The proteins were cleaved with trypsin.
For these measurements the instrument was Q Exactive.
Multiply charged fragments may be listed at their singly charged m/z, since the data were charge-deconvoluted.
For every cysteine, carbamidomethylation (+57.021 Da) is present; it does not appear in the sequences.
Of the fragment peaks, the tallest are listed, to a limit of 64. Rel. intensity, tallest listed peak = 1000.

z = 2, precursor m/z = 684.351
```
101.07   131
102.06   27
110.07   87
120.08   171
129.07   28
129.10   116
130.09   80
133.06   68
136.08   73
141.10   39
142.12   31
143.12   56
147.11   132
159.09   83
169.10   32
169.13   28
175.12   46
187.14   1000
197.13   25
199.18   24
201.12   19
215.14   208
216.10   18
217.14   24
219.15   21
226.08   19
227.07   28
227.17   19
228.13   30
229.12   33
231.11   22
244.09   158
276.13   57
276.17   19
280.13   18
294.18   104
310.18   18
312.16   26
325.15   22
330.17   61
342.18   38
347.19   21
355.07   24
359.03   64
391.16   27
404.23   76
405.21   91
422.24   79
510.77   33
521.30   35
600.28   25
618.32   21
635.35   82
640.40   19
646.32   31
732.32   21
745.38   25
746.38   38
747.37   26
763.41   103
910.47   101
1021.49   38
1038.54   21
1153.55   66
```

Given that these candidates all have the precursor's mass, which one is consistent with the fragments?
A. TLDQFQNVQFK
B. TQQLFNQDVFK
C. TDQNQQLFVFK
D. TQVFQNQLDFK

TLDQFQNVQFK, labeled A.

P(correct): 99%
Fragment assignments: imm(Q) 101.07, imm(F) 120.08, y1-18 129.10, y1-17 130.09, y1 147.11, a2 187.14, b2-18 197.13, internal-LD-28 201.12, b2 215.14, internal-DQ-28 216.10, internal-VQ 228.13, internal-LD 229.12, internal-DQ 244.09, internal-QF 276.13, y2-18 276.17, y2 294.18, b3-18 312.16, b3 330.17, internal-QNV 342.18, internal-DQF 391.16, y3-18 404.23, y3-17 405.21, y3 422.24, y4 521.30, y5-17 618.32, y5 635.35, y6-17 746.38, y6 763.41, y7 910.47, y8-17 1021.49, y8 1038.54, y9 1153.55